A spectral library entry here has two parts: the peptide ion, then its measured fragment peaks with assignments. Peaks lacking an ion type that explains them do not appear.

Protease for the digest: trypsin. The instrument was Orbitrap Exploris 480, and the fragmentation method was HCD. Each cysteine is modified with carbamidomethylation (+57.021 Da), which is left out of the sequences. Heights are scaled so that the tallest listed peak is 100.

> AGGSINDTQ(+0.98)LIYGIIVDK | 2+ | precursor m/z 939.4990
129.066 : 20 <b_2>
129.102 : 29 <y_1-H2O>
130.086 : 13 <y_1-NH3>
136.076 : 28 <imm(Y)>
147.113 : 34 <y_1>
173.129 : 18 <int SI-CO>
186.088 : 22 <b_3>
201.123 : 12 <int SI>
202.082 : 11 <int GGS>
230.077 : 11 <int ND>
245.125 : 19 <a_4>
255.109 : 82 <b_4-H2O>
262.140 : 65 <y_2>
273.119 : 67 <b_4>
284.197 : 15 <int GII>
334.177 : 20 <int IYG>
358.209 : 42 <a_5>
361.209 : 57 <y_3>
368.193 : 32 <b_5-H2O>
386.204 : 10 <b_5>
447.261 : 21 <int LIYG>
459.208 : 10 <int DTQ(+0.98)L>
474.293 : 77 <y_4>
500.244 : 9 <b_6>
587.379 : 11 <y_5>
615.275 : 11 <b_7>
644.400 : 62 <y_6>
807.462 : 100 <y_7>
920.546 : 49 <y_8>
958.450 : 11 <b_10>
1033.633 : 39 <y_9>
1162.676 : 32 <y_10>
1263.719 : 38 <y_11>
1378.752 : 34 <y_12>
1475.772 : 15 <y_13-NH3>
1492.795 : 62 <y_13>
Posterior probability: 99%

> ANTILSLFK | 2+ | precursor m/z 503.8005
120.080 : 30 <imm(F)>
129.102 : 30 <y_1-H2O>
130.086 : 22 <y_1-NH3>
147.113 : 43 <y_1>
158.093 : 10 <a_2>
169.060 : 34 <b_2-NH3>
183.113 : 5 <int LS-H2O>
186.087 : 51 <b_2>
187.145 : 23 <int TI-CO>
197.130 : 11 <int TI-H2O>
201.124 : 15 <int LS>
215.138 : 10 <int TI>
259.139 : 5 <a_3>
269.124 : 22 <b_3-H2O>
276.169 : 6 <y_2-H2O>
287.136 : 17 <b_3>
294.181 : 57 <y_2>
295.192 : 5 <y_5-H2O(2+)>
296.198 : 20 <int ILS-H2O>
314.208 : 14 <int ILS>
407.264 : 14 <y_3>
459.277 : 14 <y_8-H2O(2+)>
494.299 : 48 <y_4>
607.381 : 100 <y_5>
720.466 : 37 <y_6>
821.510 : 32 <y_7>
Posterior probability: 99%